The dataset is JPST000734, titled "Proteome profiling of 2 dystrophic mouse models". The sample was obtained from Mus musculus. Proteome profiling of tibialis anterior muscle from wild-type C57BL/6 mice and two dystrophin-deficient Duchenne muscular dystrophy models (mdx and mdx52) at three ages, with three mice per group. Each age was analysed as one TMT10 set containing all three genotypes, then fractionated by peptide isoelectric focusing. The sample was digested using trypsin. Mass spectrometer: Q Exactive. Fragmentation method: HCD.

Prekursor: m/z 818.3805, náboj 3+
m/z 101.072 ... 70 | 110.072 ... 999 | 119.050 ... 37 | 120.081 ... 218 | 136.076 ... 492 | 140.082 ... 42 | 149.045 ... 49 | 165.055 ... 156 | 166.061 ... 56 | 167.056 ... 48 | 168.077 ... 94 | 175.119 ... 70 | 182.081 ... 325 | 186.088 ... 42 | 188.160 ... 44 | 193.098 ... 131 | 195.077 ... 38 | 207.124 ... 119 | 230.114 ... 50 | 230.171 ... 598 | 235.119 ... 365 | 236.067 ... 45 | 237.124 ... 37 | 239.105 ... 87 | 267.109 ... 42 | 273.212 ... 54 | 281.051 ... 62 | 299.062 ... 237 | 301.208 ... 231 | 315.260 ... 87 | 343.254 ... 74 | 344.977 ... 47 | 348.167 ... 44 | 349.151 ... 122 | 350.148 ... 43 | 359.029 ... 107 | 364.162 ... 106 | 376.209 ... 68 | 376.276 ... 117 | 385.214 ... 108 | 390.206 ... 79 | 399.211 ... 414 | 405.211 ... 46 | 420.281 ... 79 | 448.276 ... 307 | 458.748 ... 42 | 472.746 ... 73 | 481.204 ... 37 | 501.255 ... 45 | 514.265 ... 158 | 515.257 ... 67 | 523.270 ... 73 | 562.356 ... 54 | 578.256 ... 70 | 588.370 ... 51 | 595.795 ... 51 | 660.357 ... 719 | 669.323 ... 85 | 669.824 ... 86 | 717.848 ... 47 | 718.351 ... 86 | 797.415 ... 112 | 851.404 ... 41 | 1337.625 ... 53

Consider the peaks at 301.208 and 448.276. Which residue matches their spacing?
Here the gap is 147.068, a match for phenylalanine (F) with its residue mass of 147.068.

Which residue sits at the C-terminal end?
Tyrosine, symbol Y.

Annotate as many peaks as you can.
* 101.072 = immonium Q
* 110.072 = immonium H
* 120.081 = immonium F
* 136.076 = immonium Y
* 182.081 = y1
* 186.088 = internal QG
* 207.124 = internal PH-CO
* 230.114 = internal TQ
* 230.171 = whole tag
* 235.119 = internal PH
* 239.105 = y2
* 267.109 = internal HE
* 273.212 = a1
* 301.208 = b1
* 349.151 = y3-H2O
* 350.148 = internal PDH
* 364.162 = internal EPH
* 390.206 = b5-H2O++
* 399.211 = b5++
* 420.281 = a2
* 448.276 = b2
* 472.746 = b6++
* 481.204 = internal HEVD
* 514.265 = b7-H2O++
* 523.270 = b7++
* 578.256 = internal PHEVD
* 595.795 = b8-H2O++
* 660.357 = b4
* 669.323 = b9++
* 669.824 = b9++ isotope
* 717.848 = b10++
* 797.415 = b5

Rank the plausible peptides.
(+229.16)-AFPDHFTYEPHEVDATQGY
Probability correct: 99%